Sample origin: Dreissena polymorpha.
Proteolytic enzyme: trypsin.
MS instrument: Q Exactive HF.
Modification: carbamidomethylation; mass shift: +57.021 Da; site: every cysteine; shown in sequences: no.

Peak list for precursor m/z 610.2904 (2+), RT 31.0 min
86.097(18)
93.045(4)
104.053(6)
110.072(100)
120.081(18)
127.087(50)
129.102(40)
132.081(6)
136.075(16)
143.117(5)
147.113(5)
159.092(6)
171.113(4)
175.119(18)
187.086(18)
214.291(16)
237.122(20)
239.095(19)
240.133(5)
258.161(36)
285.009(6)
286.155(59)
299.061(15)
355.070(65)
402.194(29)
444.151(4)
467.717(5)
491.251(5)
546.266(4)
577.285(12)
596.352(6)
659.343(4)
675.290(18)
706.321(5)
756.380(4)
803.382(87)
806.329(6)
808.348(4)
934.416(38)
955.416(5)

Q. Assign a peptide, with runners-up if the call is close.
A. VWMPENCRK
P(correct): 99%

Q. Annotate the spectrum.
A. y1 147.11, y4 577.29, y5 706.32, y6 803.38, y6²⁺ 402.19, y7 934.42, y7²⁺ 467.72, b2 286.16, y1-H2O 129.10, a2 258.16, imm M 104.05, imm W 159.09